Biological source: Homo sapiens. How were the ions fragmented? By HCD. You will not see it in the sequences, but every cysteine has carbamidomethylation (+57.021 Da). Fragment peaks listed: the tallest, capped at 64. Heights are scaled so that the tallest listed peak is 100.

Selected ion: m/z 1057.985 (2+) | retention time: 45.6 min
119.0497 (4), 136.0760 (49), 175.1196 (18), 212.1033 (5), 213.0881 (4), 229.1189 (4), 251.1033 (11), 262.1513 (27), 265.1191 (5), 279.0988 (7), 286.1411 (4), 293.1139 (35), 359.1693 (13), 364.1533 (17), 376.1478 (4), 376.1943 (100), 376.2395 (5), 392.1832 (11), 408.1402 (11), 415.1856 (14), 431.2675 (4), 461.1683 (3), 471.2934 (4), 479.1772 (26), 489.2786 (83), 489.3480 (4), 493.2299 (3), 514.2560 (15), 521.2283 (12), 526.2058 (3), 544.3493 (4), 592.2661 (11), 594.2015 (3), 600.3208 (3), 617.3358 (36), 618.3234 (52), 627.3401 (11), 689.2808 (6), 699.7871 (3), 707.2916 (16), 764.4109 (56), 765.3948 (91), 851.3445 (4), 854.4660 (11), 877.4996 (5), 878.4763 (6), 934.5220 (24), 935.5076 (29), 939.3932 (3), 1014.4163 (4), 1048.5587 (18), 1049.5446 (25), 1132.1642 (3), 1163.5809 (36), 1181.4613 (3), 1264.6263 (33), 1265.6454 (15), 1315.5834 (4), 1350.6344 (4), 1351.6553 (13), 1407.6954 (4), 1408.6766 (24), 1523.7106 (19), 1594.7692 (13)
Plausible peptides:
- LDYEADGSTNN[+0.9840]GIFQINSR, probability 80%
- LDYEADGSTN[+0.9840]NGIFQINSR, probability 15%
Positional isomers that this scan does not fully resolve.
Protein: Sperm acrosome membrane-associated protein 3 (SPACA3, Q8IXA5) | Protein positions: 130-148
Fragment ions, taking the likeliest candidate:
119.0497 4 n/a
136.0760 49 immonium Y
175.1196 18 y1
212.1033 5 n/a
213.0881 4 n/a
229.1189 4 b2
251.1033 11 internal DY-CO
262.1513 27 y2
265.1191 5 internal YE-CO
279.0988 7 internal DY
286.1411 4 internal N[+0.9840]GI
293.1139 35 internal YE
359.1693 13 y3-NH3
364.1533 17 internal YEA
376.1478 4 n/a
376.1943 100 y3
376.2395 5 n/a
392.1832 11 b3
408.1402 11 internal DYE
415.1856 14 n/a
431.2675 4 n/a
461.1683 3 n/a
471.2934 4 n/a
479.1772 26 internal DYEA
489.2786 83 y4
489.3480 4 n/a
493.2299 3 a4
514.2560 15 n/a
521.2283 12 b4
526.2058 3 n/a
544.3493 4 n/a
592.2661 11 b5
594.2015 3 n/a
600.3208 3 y5-NH3
617.3358 36 y5
618.3234 52 n/a
627.3401 11 n/a
689.2808 6 b6-H2O
699.7871 3 n/a
707.2916 16 b6
764.4109 56 y6
765.3948 91 n/a
851.3445 4 b8
854.4660 11 n/a
877.4996 5 y7
878.4763 6 n/a
934.5220 24 y8
935.5076 29 n/a
939.3932 3 n/a
1014.4163 4 n/a
1048.5587 18 n/a
1049.5446 25 y9
1132.1642 3 n/a
1163.5809 36 y10
1181.4613 3 b11
1264.6263 33 y11
1265.6454 15 n/a
1315.5834 4 n/a
1350.6344 4 n/a
1351.6553 13 y12
1407.6954 4 n/a
1408.6766 24 y13
1523.7106 19 y14
1594.7692 13 y15